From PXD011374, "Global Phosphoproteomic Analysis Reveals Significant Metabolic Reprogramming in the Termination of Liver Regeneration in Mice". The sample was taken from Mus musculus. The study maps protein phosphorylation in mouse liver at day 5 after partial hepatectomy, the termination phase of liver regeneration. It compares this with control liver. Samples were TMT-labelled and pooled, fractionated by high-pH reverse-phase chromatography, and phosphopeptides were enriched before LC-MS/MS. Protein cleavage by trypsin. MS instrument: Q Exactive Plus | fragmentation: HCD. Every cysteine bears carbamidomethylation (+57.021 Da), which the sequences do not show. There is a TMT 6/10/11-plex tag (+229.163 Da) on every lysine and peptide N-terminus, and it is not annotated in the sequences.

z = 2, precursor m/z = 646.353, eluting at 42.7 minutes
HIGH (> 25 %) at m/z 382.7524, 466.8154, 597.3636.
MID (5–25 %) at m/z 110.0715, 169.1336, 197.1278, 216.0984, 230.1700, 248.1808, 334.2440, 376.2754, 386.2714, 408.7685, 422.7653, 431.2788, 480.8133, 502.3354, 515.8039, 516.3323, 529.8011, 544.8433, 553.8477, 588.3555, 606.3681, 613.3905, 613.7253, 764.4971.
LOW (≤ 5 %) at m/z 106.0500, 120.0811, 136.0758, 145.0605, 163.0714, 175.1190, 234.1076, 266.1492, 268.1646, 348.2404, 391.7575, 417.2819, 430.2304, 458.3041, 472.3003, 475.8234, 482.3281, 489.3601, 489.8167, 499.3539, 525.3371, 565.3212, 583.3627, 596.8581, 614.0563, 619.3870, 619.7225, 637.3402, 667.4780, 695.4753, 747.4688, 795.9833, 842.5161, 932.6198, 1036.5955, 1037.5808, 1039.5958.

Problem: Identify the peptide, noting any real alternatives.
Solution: RLPVS[+79.9663]PVAGS 0.99

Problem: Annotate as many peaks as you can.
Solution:
ion	m/z
y1	106.05
y2-H2O	145.06
y2	163.07
internal-PV-CO	169.13
internal-PV	197.13
y3-H2O	216.10
cleaved tag	230.17
y3	234.11
internal-PVA	268.16
b5-H3PO4(2+)	382.75
b1	386.27
y5	430.23
b6-H3PO4(2+)	431.28
b7-H3PO4(2+)	480.81
b2-NH3	482.33
b2	499.35
b8-H3PO4(2+)	516.33
b7(2+)	529.80
b9-H3PO4(2+)	544.84
b8(2+)	565.32
parent-H3PO4(2+)	597.36
parent-H2O(2+)	637.34
a4	667.48
b4	695.48
b5-H3PO4	764.50